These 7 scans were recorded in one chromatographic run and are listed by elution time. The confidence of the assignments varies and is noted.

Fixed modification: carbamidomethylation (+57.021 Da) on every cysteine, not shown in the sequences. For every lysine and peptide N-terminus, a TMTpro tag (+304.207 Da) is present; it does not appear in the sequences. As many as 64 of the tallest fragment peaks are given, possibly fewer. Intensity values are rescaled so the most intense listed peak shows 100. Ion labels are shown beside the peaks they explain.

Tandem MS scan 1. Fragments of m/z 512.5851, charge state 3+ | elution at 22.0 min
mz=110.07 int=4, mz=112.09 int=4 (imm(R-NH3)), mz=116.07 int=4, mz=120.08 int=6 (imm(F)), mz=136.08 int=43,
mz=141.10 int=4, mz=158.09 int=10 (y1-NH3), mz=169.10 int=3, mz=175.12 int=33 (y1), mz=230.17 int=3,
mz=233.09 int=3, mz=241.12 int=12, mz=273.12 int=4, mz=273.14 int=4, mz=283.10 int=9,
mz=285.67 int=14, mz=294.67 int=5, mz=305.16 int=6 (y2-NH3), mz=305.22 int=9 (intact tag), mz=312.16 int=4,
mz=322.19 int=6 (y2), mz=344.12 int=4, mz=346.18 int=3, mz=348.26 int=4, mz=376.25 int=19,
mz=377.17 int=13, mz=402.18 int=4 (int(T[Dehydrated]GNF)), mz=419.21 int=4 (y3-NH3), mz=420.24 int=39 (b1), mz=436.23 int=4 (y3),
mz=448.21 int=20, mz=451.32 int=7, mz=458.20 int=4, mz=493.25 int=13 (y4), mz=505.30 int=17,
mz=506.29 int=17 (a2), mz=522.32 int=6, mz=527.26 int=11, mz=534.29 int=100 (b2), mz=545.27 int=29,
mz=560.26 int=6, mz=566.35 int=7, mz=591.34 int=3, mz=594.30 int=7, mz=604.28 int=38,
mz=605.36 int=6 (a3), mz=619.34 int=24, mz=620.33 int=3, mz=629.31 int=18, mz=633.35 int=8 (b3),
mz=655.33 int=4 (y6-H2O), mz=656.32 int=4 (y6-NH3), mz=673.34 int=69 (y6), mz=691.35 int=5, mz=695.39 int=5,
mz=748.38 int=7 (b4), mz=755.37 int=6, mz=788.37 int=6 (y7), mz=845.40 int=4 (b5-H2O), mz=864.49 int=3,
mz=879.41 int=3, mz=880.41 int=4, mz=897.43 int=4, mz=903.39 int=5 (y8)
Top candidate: DNVDDPT[Dehydrated]GNFR, probability 40% / DNVDD[Dehydrated]PTGNFR, probability 35%
The doubt is over which residue is modified.

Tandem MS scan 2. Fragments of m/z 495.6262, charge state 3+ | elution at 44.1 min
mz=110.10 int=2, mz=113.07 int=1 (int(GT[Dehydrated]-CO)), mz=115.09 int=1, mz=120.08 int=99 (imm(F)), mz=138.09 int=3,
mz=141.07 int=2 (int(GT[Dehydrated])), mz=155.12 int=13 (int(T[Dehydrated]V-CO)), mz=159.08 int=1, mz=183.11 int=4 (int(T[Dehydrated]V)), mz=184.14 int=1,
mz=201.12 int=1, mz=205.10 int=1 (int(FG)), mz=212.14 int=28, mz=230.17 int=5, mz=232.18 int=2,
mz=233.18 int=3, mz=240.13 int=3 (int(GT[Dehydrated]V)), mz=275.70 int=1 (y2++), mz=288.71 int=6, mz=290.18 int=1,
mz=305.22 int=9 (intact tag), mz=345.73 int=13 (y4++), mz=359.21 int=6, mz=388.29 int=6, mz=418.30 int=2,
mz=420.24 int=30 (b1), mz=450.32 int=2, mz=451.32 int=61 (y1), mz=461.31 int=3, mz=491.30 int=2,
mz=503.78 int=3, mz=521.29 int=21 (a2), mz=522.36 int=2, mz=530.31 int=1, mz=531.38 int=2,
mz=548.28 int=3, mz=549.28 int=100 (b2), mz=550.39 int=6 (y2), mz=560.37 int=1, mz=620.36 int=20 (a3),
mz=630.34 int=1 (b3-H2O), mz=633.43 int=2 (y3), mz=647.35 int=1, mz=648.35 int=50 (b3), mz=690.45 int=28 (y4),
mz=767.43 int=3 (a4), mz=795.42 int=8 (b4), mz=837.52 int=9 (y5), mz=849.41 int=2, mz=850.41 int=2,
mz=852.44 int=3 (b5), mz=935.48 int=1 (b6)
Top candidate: DEVFGT[Dehydrated]VK, probability 90%
Formula: C56[13C]14H111N11[15N]4O19
Precursor error: +2.4 ppm
Bond coverage: 7 of 7
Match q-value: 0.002
Order not shown by the fragments: none

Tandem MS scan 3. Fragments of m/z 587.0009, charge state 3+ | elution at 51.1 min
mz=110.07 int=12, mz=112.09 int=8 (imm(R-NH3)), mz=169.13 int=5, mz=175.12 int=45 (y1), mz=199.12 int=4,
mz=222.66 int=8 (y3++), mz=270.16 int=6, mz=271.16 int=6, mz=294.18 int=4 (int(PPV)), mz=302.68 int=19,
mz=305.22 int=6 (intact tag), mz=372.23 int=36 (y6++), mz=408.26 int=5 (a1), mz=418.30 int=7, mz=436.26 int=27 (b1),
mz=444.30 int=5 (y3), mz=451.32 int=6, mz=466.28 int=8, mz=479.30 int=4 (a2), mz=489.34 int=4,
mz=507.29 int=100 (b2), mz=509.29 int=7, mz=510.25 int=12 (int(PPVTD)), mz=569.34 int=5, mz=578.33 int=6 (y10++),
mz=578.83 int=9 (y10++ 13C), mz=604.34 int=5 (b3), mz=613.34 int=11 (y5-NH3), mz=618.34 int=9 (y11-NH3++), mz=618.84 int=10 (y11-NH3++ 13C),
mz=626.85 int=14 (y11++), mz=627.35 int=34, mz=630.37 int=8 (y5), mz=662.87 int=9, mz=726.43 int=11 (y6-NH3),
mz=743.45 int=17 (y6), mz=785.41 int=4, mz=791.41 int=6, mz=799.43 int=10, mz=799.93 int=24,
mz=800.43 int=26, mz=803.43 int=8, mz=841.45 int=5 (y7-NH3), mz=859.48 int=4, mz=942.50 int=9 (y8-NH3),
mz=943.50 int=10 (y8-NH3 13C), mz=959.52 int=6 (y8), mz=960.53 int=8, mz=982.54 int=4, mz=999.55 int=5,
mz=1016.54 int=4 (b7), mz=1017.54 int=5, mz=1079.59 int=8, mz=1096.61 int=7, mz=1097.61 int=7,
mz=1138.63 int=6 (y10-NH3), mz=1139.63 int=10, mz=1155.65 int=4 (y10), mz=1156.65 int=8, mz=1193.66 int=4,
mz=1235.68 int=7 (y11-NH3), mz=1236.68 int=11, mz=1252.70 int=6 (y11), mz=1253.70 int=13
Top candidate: MAPPVTDLGELRR, probability 99%
Formula: C70[13C]7H132N20[15N]2O22S
Precursor error: +1.5 ppm
Bond coverage: 8 of 12
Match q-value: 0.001
Order not shown by the fragments: P4-V5, T6-D7, G9-E10, L11-R12

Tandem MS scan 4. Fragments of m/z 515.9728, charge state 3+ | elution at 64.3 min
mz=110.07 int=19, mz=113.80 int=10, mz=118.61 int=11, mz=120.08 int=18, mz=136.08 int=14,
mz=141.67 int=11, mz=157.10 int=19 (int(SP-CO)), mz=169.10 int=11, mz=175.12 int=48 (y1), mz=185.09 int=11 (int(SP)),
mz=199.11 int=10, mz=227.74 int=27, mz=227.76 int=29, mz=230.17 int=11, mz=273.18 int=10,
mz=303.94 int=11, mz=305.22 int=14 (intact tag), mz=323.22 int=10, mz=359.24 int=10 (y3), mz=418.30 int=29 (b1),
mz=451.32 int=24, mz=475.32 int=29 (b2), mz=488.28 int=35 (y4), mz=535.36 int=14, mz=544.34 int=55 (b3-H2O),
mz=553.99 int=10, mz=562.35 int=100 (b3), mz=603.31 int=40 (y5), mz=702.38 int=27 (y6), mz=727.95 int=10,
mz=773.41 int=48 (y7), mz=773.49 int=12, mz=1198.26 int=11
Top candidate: LGSPLAVDEALR as its M+1 isotope, probability 99%
Formula: C62[13C]7H118N16[15N]2O21
Bond coverage: 9 of 11
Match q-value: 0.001
Order not shown by the fragments: P4-L5, A10-L11

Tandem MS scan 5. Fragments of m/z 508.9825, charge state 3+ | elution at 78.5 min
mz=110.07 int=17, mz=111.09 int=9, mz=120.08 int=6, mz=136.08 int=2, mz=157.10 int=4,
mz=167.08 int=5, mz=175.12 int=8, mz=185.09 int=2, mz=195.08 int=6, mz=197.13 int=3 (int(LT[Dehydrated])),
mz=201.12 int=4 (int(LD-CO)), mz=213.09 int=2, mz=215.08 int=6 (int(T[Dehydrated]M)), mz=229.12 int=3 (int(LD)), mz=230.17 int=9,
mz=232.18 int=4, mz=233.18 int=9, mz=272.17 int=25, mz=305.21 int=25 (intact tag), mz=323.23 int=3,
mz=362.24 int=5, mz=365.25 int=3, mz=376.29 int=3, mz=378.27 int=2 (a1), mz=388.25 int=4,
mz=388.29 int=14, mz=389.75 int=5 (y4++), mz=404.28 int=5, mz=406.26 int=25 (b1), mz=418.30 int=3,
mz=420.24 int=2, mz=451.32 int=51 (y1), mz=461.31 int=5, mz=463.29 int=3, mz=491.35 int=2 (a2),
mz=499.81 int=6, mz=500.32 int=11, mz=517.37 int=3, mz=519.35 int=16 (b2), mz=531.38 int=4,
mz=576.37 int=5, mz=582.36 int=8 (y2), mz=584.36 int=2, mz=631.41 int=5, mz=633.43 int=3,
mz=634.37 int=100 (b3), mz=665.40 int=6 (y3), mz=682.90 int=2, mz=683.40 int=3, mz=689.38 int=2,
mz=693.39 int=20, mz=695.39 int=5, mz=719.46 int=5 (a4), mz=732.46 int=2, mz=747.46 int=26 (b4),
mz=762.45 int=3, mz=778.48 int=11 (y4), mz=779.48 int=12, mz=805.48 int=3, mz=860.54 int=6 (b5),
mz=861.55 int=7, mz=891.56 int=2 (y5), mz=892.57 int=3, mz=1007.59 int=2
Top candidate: TLDLLT[Dehydrated]MK, probability 90%
Formula: C57[13C]14H123N11[15N]4O18S
Precursor error: +0.9 ppm
Bond coverage: 7 of 7
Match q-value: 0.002
Order not shown by the fragments: none

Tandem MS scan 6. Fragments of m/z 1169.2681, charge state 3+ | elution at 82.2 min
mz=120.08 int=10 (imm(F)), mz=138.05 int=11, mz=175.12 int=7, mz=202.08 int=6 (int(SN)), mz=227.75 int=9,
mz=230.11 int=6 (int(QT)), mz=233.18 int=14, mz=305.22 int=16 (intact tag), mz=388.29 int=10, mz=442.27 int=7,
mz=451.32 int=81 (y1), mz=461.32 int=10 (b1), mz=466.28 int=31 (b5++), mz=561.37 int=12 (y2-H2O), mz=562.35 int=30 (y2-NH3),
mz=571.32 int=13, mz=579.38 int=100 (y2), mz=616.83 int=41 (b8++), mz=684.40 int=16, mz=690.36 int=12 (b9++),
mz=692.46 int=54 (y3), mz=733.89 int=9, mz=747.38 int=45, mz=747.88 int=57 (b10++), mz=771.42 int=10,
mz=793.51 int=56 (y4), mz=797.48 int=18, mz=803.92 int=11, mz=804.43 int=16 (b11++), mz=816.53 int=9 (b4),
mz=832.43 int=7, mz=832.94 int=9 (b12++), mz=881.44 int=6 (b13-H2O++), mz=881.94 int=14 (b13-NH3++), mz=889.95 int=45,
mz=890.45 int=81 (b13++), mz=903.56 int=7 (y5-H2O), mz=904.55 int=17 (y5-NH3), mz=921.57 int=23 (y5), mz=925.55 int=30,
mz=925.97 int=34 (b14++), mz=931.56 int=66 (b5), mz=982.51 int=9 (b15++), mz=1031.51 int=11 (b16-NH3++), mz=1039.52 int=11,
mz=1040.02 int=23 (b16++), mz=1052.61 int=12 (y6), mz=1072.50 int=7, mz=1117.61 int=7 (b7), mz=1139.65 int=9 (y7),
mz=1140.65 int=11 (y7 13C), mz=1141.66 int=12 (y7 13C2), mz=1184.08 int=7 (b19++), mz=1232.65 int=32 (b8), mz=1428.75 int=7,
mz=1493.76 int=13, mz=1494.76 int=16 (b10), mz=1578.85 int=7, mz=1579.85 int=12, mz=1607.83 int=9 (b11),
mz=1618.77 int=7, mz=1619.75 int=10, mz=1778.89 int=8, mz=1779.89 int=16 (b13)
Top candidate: RLLEDGEDFN[Deamidated]LGDALDSSNSMQTIQK, probability 70% / RLLEDGEDFNLGDALDSSNSMQTIQK as its M+1 isotope, probability 10% / RLLEDGEDFNLGDALDSSN[Deamidated]SMQTIQK, probability 5%

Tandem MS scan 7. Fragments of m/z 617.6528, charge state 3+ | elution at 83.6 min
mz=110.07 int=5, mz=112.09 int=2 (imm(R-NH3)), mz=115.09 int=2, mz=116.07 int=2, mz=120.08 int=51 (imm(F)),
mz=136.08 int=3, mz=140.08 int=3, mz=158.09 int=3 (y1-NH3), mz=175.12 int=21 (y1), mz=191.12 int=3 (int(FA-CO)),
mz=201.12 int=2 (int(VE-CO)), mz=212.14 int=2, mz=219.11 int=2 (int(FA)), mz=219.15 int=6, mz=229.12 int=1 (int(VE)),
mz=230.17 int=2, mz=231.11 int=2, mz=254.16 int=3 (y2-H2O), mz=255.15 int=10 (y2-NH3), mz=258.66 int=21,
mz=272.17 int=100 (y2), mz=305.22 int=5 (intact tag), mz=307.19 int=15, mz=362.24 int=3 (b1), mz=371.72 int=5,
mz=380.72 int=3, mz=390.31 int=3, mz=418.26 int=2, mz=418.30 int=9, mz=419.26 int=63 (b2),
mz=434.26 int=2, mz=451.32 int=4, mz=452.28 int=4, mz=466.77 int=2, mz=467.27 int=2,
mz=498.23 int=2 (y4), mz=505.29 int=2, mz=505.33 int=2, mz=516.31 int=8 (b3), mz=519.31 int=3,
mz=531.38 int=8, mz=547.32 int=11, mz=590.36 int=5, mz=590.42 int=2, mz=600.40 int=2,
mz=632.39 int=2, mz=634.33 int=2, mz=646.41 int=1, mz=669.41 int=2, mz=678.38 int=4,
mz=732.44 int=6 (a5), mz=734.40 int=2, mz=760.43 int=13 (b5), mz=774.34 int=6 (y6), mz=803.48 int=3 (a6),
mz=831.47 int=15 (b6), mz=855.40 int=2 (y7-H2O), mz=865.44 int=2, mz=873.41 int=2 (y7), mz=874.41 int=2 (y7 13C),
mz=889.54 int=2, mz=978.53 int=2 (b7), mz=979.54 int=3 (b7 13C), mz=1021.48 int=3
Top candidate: GGPPFAFVEFED[Dehydrated]PR, probability 35% / GGPPFAFVEFE[Dehydrated]DPR, probability 35% / GGPPFAFVE[Dehydrated]FEDPR, probability 15%
The doubt is over which residue is modified.

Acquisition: Organism: Homo sapiens. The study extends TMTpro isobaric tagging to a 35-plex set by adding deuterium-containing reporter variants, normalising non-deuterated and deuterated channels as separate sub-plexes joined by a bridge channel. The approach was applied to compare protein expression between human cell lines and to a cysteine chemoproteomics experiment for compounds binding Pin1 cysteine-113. Experimental condition: material: cells. Enzyme used for proteolysis: trypsin. Frag. method: HCD.